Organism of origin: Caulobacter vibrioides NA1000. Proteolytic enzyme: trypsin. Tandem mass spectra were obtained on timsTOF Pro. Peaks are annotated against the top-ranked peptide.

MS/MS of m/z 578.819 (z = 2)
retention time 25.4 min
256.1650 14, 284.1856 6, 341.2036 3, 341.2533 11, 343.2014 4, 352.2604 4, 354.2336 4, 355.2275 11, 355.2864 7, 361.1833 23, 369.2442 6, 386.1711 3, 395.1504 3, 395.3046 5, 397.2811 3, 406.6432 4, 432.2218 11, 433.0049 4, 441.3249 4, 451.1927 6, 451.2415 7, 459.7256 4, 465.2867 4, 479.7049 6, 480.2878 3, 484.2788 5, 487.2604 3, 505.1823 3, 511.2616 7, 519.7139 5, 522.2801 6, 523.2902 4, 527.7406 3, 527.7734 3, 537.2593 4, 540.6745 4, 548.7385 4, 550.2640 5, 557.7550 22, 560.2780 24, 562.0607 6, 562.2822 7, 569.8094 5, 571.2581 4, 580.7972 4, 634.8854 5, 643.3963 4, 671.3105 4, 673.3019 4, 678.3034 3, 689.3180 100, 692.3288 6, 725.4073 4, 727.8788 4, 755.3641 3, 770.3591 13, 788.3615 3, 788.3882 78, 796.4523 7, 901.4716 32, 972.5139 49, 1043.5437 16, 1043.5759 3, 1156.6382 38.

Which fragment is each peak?
361.1833,y3+
432.2218,y4+
560.2780,y5+
689.3180,y6+
788.3882,y7+
901.4716,y8+
451.2415,y8++
972.5139,y9+
1043.5437,y10+
522.2801,y10++
256.1650,b3+
369.2442,b4+
725.4073,b7+
796.4523,b8+
671.3105,y6-H2O+
341.2533,a4+
569.8094,precursor-H2O++

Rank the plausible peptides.
#1 LAALVEQAGER - 0.99

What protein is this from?
PF03932 family protein CutC (cutC, B8GZC1), residues 164 to 174.

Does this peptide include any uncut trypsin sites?
None.

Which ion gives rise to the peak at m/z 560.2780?
The ion at m/z 560.2780 is y5+, corresponding to the last 5 residues (QAGER), charge 1+.

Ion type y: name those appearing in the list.
y3, y4, y5, y6, y7, y8, y9 and y10.